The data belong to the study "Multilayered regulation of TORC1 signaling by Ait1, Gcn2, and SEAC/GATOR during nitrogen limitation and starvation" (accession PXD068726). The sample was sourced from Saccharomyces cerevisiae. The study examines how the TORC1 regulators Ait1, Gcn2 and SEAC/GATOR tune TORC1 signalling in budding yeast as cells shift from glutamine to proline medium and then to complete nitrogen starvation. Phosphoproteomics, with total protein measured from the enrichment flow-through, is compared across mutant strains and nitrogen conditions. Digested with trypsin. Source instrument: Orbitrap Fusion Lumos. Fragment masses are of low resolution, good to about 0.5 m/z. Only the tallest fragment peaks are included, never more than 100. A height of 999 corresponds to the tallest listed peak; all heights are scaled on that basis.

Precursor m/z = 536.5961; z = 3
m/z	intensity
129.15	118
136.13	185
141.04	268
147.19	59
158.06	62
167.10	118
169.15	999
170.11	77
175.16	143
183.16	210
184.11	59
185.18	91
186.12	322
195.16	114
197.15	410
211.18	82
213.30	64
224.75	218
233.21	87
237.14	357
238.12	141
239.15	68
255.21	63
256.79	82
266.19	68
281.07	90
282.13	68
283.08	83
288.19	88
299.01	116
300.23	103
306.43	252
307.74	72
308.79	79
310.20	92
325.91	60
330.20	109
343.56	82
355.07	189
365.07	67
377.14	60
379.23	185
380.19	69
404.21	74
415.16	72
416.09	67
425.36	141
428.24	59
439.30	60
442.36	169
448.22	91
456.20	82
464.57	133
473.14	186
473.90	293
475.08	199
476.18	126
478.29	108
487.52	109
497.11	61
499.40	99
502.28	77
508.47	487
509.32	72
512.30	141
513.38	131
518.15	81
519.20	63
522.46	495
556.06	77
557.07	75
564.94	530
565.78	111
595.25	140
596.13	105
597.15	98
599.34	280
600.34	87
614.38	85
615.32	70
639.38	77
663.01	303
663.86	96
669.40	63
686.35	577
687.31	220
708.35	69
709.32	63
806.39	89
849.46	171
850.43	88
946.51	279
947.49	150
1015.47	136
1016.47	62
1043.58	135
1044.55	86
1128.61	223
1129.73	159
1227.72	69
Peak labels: y1 (175.16), y2 (288.19), y3(2+) (213.30), y4 (512.30), y4(2+) (256.79), y5 (599.34), y6 (686.35), y7 (849.46), y8 (946.51), y8(2+) (473.90), b2 (186.12), b3 (283.08), y6-NH3 (669.40), y9-H3PO4(2+) (508.47), y10-H3PO4 (1128.61), y10-H3PO4(2+) (564.94), y11-H3PO4 (1227.72), b2-NH3 (169.15), b3-NH3 (266.19), b5-NH3 (478.29), b9-H3PO4(2+) (456.20), b13-H2O(2+) (708.35), a3 (255.21), y3 or y7(2+) (425.36), y12-H3PO4(2+) or y11(2+) (663.01), Imm-Y (136.13), y5 iso1 (600.34), y6 iso1 (687.31), y7 iso1 (850.43), y8 iso1 (947.49), y10-H3PO4 iso1 (1129.73)
Top candidate: ANPVIS[Phospho]PYSSSHLR - 99%
Molecular formula: C67H107N20O24P; Monoisotopic mass: 1606.7505 Da; Matched intensity: 45%; Backbone bonds with an ion: 10 of 13; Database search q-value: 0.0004; Source protein: Uncharacterized protein YEL043W (YEL043W, P32618); Observed mass: 1606.766 Da; Residues whose order the peaks leave open: A1-N2, V4-S6